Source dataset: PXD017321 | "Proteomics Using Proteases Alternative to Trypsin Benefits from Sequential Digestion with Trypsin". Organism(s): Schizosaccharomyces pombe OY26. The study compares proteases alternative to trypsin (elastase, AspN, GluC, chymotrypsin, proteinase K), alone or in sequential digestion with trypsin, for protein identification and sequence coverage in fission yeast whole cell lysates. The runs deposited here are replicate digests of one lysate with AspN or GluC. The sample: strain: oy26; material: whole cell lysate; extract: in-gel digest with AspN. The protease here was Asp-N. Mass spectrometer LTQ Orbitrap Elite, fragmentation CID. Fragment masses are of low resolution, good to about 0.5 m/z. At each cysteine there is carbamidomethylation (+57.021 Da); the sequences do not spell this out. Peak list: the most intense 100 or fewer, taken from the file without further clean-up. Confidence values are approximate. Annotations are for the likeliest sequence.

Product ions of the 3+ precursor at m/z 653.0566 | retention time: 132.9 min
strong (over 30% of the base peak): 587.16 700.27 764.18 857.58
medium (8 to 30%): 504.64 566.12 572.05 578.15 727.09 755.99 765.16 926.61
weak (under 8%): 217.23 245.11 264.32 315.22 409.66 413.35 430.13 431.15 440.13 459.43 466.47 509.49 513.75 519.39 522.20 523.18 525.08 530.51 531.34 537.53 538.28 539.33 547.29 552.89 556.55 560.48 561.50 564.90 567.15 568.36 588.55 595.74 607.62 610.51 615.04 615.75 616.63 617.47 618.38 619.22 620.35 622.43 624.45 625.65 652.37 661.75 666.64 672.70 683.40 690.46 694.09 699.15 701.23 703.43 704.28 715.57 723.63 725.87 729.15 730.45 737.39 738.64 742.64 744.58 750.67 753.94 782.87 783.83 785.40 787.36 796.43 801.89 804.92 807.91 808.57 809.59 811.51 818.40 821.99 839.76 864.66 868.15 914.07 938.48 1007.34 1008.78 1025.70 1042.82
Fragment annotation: 690.46 -> y6; 587.16 -> y10++; 700.27 -> y12++ +LI; 764.18 -> y13++ +Q; 785.40 -> b6; 504.64 -> b8-H2O++; 572.05 -> y14+++ or b14+++; 578.15 -> y10-H2O++ or y10-NH3++
Rank 1: DEWQLIIQLKKLFGII
Posterior probability: 99%
Other candidates: none
Mods: none | Chemical formula: C95H153N21O23 | Theoretical neutral mass: 1956.1448 Da | Precursor error: +1.6 ppm | Cleavages seen: 4 of 15 | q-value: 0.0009 | Source protein: Eukaryotic translation initiation factor 5B (SPAC56F8.03, Q10251) | Taxon: Schizosaccharomyces pombe | Observed mass: 1956.148 Da